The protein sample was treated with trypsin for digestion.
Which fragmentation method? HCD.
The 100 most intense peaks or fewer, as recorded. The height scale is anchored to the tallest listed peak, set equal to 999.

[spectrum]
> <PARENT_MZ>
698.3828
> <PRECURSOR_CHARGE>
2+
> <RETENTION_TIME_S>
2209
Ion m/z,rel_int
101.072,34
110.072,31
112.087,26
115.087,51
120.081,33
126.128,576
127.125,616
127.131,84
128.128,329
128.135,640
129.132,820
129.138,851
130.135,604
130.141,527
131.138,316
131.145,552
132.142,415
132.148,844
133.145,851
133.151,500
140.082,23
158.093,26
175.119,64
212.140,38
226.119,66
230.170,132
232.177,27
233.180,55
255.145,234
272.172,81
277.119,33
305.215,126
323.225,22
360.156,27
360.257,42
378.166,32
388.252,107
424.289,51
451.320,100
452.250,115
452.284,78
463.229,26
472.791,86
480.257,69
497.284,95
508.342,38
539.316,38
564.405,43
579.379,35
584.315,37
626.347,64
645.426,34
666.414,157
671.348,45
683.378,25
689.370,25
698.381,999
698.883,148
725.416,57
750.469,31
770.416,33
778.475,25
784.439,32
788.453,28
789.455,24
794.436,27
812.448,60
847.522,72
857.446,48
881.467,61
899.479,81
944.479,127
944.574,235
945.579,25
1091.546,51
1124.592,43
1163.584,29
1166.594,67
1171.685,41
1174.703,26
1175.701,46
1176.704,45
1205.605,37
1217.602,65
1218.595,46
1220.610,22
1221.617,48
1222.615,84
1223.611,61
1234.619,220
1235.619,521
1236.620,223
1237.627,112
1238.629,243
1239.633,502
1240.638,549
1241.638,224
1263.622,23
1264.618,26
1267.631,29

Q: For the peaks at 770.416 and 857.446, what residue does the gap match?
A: The residue matching the gap of 87.030 is serine (S), residue mass 87.032.

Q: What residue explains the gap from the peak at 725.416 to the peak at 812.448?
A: The difference is 87.032, which corresponds to serine (S), residue mass 87.032.

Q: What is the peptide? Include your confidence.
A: [TMTpro]-FSSVSSPQPR 99%

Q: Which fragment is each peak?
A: 101.072 Imm-Q, 112.087 Imm-R-17, 120.081 Imm-F, 126.128 reporter, 127.125 reporter, 127.131 reporter, 128.128 reporter, 128.135 reporter, 129.132 reporter, 129.138 reporter, 130.135 reporter, 130.141 reporter, 131.138 reporter, 131.145 reporter, 132.142 reporter, 132.148 reporter, 133.145 reporter, 133.151 reporter, 158.093 y1-17, 175.119 y1, 255.145 y2-17, 272.172 y2, 305.215 tag ion, 424.289 a1, 452.284 b1, 480.257 y4-17, 497.284 y4, 539.316 b2, 584.315 y5, 626.347 b3, 671.348 y6, 689.370 prec-18^2, 698.381 prec^2, 698.883 prec^2 13C, 725.416 b4, 770.416 y7, 794.436 b5-18, 812.448 b5, 857.446 y8, 881.467 b6-18, 899.479 b6, 944.479 y9, 1124.592 b8

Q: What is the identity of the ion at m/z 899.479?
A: m/z 899.479 represents b6, namely the first 6 residues (FSSVSS), charge 1+.

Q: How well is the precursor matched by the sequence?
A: m/z calculated: 698.3812. Resulting error: +2.3 ppm.

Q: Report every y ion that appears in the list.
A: y1, y2, y4, y5, y6, y7, y8 and y9.